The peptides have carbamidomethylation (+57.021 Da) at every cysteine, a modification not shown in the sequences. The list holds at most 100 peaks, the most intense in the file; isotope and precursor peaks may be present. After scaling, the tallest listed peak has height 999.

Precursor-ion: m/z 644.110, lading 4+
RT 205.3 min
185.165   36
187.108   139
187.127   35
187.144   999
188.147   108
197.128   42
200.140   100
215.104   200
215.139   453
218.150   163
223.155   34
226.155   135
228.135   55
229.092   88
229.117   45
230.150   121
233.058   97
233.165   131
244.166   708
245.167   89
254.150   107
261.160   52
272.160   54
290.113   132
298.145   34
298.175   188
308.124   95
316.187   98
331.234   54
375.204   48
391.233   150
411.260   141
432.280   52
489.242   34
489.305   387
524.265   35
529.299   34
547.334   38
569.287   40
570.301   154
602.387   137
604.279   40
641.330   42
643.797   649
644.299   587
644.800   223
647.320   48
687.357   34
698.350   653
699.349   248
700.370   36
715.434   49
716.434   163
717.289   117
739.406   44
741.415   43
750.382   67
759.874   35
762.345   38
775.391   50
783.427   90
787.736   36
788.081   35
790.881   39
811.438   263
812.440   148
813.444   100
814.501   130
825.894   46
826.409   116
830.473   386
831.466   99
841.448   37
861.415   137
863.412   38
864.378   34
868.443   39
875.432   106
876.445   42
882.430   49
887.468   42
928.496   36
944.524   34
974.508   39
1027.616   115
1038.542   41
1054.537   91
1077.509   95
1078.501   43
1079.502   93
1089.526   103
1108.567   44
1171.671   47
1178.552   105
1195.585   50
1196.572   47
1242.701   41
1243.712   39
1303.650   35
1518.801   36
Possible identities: {"TLTLVDTGIGMTKADLINNLGTIAK": "tentative", "TLTIVDTGIGMTKADLINNLGTIAK": "tentative"}
The sequence fits with Ile and with Leu.
Precursor neutral mass: 2572.411 Da
Fragment annotation for the first candidate:
187.144 a2
188.147 a2 M+1
197.128 b2-H2O
200.140 y2-H2O
215.139 b2
218.150 y2
228.135 internal-GIG
254.150 internal-TGI-H2O
272.160 internal-TGI
298.175 b3-H2O
316.187 b3
331.234 y3
411.260 b4-H2O
432.280 y4
489.305 y5
602.387 y6
716.434 y7
783.427 b8-H2O
830.473 y8
1171.671 y11
1242.701 y12
1243.712 y12 M+1

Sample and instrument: The sample originates from Homo sapiens. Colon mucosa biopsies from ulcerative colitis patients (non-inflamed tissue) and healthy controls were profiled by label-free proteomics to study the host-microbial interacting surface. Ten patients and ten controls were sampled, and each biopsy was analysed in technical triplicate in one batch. Sample conditions: material: colon mucosa biopsy (sigmoid); clinical group: ulcerative colitis (non-inflamed tissue); method: nanoLC C18, Q Exactive Plus, positive DDA, label-free. The digesting enzyme was trypsin. Fragmentation technique: HCD.